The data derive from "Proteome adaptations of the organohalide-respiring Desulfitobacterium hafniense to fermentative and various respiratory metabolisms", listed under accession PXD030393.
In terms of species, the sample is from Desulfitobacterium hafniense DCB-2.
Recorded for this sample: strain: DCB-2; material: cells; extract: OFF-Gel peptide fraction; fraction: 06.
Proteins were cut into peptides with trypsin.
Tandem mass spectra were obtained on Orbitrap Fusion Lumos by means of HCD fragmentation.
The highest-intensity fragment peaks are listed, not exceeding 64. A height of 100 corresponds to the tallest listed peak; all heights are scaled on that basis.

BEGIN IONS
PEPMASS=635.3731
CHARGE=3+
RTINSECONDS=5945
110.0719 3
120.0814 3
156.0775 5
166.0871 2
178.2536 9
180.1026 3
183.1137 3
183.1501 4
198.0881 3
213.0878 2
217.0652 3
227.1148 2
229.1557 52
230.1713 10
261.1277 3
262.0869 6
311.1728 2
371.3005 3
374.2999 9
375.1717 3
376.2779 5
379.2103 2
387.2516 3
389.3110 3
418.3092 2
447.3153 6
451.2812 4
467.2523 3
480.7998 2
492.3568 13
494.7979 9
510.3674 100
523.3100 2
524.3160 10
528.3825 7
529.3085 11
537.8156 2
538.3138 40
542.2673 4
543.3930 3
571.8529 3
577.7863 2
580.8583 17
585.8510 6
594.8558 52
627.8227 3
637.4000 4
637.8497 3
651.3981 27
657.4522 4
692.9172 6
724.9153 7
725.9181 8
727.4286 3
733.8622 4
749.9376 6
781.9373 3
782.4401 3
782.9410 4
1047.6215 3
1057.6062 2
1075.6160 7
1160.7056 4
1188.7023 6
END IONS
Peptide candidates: {"[+229.1629]-K[+229.1629]GEQSSIIM[+15.9949]NIPL": "99%"}
PTMs: a TMT 6/10/11-plex tag on the N-terminus, a TMT 6/10/11-plex tag on K1 and oxidation on M9
Chemical formula: C78[13C]8H148N18[15N]2O25S
Theoretical neutral mass: 1903.0854 Da
Mass error: +6.3 ppm
Matched intensity: 48%
From protein: IMP dehydrogenase (Dhaf_3214, B8G1I1)
Precursor neutral mass: 1903.097 Da
Cleavage: one end was not made by the enzyme
Fragment ions: {"229.1557": "y2", "230.1713": "whole tag", "261.1277": "int(IM[+15.9949])", "262.0869": "int(M[+15.9949]N)", "375.1717": "int(IM[+15.9949]N)", "387.2516": "b3++", "451.2812": "b4++", "494.7979": "b5++", "529.3085": "b6-H2O++", "538.3138": "b6++", "585.8510": "b7-H2O++", "594.8558": "b7++", "651.3981": "b8++", "724.9153": "b9++", "781.9373": "b10++", "782.4401": "b10++ isotope", "782.9410": "b10++ 2nd isotope", "1047.6215": "a6", "1057.6062": "b6-H2O", "1075.6160": "b6", "1160.7056": "a7", "1188.7023": "b7"}